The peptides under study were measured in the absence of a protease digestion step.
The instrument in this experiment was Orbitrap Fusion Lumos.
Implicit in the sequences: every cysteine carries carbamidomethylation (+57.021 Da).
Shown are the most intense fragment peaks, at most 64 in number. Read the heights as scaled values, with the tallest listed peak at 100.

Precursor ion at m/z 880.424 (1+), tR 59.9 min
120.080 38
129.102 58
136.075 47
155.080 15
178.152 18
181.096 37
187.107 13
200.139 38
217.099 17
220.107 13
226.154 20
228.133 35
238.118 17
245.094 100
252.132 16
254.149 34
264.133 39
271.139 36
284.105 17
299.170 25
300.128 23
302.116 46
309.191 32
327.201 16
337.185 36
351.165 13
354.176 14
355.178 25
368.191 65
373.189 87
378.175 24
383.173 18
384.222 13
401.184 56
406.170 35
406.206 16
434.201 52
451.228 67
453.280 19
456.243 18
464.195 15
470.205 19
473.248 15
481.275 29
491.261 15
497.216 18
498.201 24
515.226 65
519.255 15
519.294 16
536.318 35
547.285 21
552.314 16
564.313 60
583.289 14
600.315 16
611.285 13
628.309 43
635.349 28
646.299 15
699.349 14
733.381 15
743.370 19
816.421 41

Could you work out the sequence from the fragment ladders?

Converting the precursor at m/z 880.424 (1+) to neutral mass gives 879.417 Da.

Reading the b ions from the N-terminus, with a proton (1.007) as the start:
b2 245.094: +244.087 = a gap, perhaps D + E, or M(+15.99) + P
b3 302.116: +57.022 = G
b4 401.184: +99.068 = V
b5 515.226: +114.042 = N
b6 628.309: +113.083 = L/I
b7 699.349: +71.040 = A
End of the b ladder to MH+ - H2O: 163.06 = Y

Combined: (244.087 Da)GVNLAY. These steps give only the mass of each gap. I and L are not distinguished.

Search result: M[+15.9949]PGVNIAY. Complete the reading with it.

- M[+15.9949]P: calculated 244.088, observed 244.087
The peptide's calculated mass is 879.416 Da.

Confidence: near certain, 99%
Fragment assignments:
mz,ion
733.381,y7
245.094,b2
302.116,b3
401.184,b4
515.226,b5
628.309,b6
699.349,b7
181.096,b2-CH4SO
238.118,b3-CH4SO
337.185,b4-CH4SO
383.173,b4-H2O
451.228,b5-CH4SO
497.216,b5-H2O
498.201,b5-NH3
564.313,b6-CH4SO
611.285,b6-NH3
635.349,b7-CH4SO
217.099,a2
373.189,a4
600.315,a6
816.421,prec-CH4SO
254.149,internal PGV
271.139,internal GVN
299.170,internal NIA
327.201,internal VNI
368.191,internal PGVN
384.222,internal GVNI
481.275,internal PGVNI
552.314,internal PGVNIA
136.075,immonium Y